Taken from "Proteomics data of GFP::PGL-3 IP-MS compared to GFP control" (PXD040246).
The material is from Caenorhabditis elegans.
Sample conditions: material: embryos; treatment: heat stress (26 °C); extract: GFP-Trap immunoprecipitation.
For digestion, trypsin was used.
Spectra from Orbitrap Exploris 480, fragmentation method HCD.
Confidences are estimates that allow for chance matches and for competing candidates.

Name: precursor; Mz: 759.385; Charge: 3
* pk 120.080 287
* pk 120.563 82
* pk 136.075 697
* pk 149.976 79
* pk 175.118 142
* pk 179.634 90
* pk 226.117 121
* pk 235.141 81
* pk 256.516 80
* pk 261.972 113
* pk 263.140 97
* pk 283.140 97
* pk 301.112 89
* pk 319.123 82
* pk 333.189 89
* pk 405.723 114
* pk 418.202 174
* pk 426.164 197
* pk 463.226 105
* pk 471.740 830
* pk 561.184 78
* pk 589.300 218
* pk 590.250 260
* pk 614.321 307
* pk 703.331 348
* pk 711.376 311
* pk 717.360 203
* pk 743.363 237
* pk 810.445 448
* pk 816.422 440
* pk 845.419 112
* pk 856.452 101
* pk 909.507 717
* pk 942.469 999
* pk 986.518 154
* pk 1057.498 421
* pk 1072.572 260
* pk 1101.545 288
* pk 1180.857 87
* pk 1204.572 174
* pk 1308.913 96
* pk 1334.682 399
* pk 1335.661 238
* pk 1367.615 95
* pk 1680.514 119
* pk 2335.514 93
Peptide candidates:
1) IRQPTDVVYFDPQQQQGTR [confident]
Modifications: none
Molecular formula: C99H154N30O32
Monoisotopic mass: 2275.1345 Da
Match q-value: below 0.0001
Species: Caenorhabditis elegans
Annotation:
- y8, 942.469
- y8^2, 471.740
- b8, 909.507
- Y immonium, 136.075
- b7, 810.445
- y9, 1057.498
- b11, 1334.682
- b6, 711.376
- F immonium, 120.080
- b9, 1072.572
- y5, 589.300
- y6, 717.360
- YFD internal, 426.164
- y10, 1204.572
- y1, 175.118
- QP internal, 226.117
- b7^2, 405.723
- y7, 845.419
- y8-NH3^2, 463.226
- VY internal, 263.140
- y11, 1367.615
- y3, 333.189
- VY-CO internal, 235.141